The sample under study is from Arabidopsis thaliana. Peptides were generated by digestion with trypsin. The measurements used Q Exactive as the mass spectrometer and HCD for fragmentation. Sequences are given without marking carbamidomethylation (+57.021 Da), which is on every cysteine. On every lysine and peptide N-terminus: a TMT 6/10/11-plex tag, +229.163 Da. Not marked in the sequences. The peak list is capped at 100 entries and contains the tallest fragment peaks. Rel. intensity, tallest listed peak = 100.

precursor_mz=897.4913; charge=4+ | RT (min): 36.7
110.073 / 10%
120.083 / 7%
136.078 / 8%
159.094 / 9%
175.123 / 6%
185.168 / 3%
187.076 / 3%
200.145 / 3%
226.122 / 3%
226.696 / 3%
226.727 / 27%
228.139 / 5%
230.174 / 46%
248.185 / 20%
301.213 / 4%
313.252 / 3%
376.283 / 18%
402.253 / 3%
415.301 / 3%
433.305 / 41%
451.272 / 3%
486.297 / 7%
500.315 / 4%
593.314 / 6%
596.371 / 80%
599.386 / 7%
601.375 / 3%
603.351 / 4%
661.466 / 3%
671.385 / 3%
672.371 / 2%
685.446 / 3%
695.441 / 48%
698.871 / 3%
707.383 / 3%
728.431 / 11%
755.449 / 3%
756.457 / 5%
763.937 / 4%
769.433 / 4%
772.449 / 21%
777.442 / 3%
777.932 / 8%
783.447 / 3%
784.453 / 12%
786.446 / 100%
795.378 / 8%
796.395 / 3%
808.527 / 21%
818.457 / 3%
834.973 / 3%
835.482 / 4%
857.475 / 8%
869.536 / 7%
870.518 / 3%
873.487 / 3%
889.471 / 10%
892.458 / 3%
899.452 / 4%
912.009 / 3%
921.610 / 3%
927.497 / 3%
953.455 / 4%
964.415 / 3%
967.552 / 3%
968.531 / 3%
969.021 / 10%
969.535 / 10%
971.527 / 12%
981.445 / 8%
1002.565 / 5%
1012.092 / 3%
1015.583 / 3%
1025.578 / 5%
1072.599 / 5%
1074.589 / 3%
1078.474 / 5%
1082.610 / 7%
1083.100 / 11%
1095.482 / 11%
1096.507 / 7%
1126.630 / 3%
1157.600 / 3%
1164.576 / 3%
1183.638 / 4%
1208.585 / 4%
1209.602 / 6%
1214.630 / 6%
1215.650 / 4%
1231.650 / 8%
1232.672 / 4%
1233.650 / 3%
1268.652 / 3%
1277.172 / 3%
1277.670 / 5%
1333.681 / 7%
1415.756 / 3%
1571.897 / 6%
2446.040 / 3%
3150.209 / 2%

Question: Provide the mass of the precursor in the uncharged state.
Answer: Taking the proton mass 1.00728 off the m/z and then multiplying by 4 gives 3585.936 Da.

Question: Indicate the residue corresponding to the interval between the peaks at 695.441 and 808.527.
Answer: A difference of 113.086 is observed; it matches leucine or isoleucine (L/I), residue mass 113.084.

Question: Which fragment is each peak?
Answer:
- y1 +K, 376.283
- y2 +G, 433.305
- y3 +Y, 596.371
- y4 +V, 695.441
- y5 +L, 808.527
- y6 +L, 921.610
- y12²⁺, 769.433
- b1 +A, 301.213
- b3 +NA, 486.297
- b4 +L, 599.386
- b5 +E, 728.431
- b6 +E, 857.475
- b7 +N, 971.527
- b8 +W, 1157.600
- b9 +G, 1214.630
- b10 +K, 1571.897
- b10²⁺, 786.446
- b11²⁺ +P, 834.973
- b13²⁺ +PG, 912.009
- b14²⁺ +N, 969.021
- b15²⁺ +L, 1025.578
- b16²⁺ +N, 1082.610
- b18²⁺ +SD, 1183.638
- b21²⁺ +GEN, 1333.681
- y2-H2O, 415.301
- b10-H2O²⁺, 777.442
- b10-NH3²⁺, 777.932
- int. GE, 187.076
- int. NL-CO, 200.145
- int. NL, 228.139
- int. PPGNLN, 593.314
- int. WGK, 601.375
- imm Y, 136.078
- imm W, 159.094
- intact tag, 230.174
- b11²⁺ 13C, 835.482
- b14²⁺ 13C, 969.535
- b16²⁺ 13C, 1083.100
- b9 13C, 1215.650

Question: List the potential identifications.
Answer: ANALEENWGKPPGNLNSDGENLLVYGK
How sure: high

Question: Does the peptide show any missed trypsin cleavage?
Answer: None were missed.

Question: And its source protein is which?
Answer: Magnesium-chelatase subunit ChlH, chloroplastic (CHLH, Q9FNB0), residues 586 to 612 (other genes whose proteins hold it: 1).